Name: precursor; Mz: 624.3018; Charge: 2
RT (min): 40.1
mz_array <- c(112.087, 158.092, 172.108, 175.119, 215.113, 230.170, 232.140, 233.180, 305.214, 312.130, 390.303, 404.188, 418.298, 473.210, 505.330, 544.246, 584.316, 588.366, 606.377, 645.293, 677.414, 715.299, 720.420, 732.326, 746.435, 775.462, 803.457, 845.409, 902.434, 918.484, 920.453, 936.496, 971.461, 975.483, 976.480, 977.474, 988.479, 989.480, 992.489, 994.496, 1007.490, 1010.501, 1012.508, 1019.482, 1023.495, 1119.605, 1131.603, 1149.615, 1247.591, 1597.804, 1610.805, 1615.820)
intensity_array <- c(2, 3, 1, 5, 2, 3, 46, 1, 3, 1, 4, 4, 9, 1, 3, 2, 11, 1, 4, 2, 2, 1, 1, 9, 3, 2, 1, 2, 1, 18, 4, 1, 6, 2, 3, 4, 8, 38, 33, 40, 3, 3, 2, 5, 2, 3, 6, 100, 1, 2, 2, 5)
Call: (tmtpro)-ISTAS(ph)GDGR
Match confidence: 99%
Calculated mass: 1246.5879 Da
Share of listed intensity explained: 30%
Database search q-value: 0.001
Fragment ions: {"112.09": "R-NH3 immonium", "158.09": "y1-NH3", "175.12": "y1", "215.11": "y2-NH3", "232.14": "y2", "305.21": "tag ion", "390.30": "a1", "404.19": "y4", "418.30": "b1", "473.21": "y5-H3PO4", "505.33": "b2", "544.25": "y6-H3PO4", "588.37": "b3-H2O", "606.38": "b3", "645.29": "y7-H3PO4", "677.41": "b4", "732.33": "y8-H3PO4", "746.44": "b5-H3PO4", "803.46": "b6-H3PO4", "918.48": "b7-H3PO4", "1247.59": "precursor"}

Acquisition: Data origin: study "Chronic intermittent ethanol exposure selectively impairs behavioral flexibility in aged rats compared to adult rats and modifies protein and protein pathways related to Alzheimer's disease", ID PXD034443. Source organism: Rattus norvegicus. Sample conditions: material: hippocampus; time: aged (70 weeks old at start); extract: phosphopeptide enrichment; tmt mix: ethanol gavage and water gavage rats; fraction: 5. Enzyme: trypsin. Acquisition was done on Q Exactive HF.